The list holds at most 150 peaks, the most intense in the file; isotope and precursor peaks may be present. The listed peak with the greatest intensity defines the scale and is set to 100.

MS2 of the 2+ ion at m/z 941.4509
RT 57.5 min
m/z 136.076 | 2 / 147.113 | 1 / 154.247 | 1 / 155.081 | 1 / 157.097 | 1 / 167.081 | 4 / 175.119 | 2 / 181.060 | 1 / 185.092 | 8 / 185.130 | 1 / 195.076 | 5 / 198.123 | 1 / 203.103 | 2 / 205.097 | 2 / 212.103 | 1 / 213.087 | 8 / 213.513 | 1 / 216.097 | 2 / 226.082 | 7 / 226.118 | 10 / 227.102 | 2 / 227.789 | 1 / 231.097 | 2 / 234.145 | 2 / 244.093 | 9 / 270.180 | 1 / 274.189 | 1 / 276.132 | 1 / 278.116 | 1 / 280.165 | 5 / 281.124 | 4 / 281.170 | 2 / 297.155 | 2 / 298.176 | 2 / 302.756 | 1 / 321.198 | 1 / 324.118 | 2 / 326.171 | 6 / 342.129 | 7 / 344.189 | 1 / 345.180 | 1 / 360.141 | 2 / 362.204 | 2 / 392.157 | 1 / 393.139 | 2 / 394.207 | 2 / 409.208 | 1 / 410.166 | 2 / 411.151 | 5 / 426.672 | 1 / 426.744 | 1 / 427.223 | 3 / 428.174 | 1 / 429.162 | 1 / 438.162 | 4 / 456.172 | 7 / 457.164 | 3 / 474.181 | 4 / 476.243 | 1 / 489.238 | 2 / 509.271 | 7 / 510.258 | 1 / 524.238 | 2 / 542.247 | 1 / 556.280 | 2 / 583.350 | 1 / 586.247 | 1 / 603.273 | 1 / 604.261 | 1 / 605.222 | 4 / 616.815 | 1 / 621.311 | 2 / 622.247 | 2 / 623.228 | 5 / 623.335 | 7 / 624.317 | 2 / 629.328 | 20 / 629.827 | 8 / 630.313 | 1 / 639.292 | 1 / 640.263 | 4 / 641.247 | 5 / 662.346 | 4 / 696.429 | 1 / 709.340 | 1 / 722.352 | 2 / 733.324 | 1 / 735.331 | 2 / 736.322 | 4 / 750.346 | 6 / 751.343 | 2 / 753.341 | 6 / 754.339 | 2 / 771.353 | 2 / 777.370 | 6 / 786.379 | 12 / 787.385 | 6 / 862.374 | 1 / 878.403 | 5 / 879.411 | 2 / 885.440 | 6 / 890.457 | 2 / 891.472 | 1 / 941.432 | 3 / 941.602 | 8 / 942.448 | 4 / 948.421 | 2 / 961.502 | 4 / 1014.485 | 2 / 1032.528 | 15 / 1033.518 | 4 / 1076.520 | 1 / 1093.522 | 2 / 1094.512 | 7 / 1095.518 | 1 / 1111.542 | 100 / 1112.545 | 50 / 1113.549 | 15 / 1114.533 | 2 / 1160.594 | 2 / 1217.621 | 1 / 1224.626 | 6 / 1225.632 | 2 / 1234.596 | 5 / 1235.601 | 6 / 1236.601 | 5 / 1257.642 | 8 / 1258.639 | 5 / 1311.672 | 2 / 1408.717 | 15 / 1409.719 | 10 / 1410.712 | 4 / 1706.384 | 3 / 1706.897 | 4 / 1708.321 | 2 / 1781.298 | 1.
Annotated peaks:
147.113: y1
234.145: y2
362.204: y3
509.271: y4
786.379: y6
885.440: y7
1014.485: y8
1111.542: y9
556.280: y9^2
1224.626: y10
1311.672: y11
1408.717: y12
231.097: b2
360.141: b3
474.181: b4
771.353: b7
344.189: y3-H2O
345.180: y3-NH3
1093.522: y9-H2O
1094.512: y9-NH3
213.087: b2-H2O
342.129: b3-H2O
456.172: b4-H2O
640.263: b6-H2O
641.247: b6-NH3
753.341: b7-H2O
203.103: a2
157.097: internal PS-CO
167.081: internal PS-H2O
185.092: internal PS
212.103: internal NP
216.097: internal QS
226.082: internal EN-H2O
227.102: internal PE
244.093: internal EN
276.132: internal FQ
278.116: internal YN
280.165: internal PSI-H2O
298.176: internal PSI
326.171: internal PEV
489.238: internal PEVY
750.346: internal PEVYNF
136.076: Imm-Y
281.170: internal PSI-H2O M+1
754.339: b7-H2O M+1
787.385: y6 M+1
1095.518: y9-NH3 M+1
1112.545: y9 M+1
1113.549: y9 M+2
1225.632: y10 M+1
1409.719: y12 M+1
1410.712: y12 M+2
Peptide candidates: {"ETENPSIPEVYNFQSK": "99%"}
Mods: none
Elemental formula: C83H124N20O30
Error: +4.3 ppm
Share of listed intensity explained: 59%
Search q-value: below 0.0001
Protein match: Fatty acid synthase (FASN3, Q7PLB8)
Location: 981-996
Protein's organism: Drosophila melanogaster
Neutral mass: 1880.887 Da
Order not fixed by the main ion series: E1-T2, Y11-N12

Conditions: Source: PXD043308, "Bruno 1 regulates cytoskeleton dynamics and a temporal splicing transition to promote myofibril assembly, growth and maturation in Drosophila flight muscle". Species of origin: Drosophila melanogaster. Sample conditions: material: flight muscle. The digestion used trypsin. Run on Q Exactive HF, fragmented with HCD.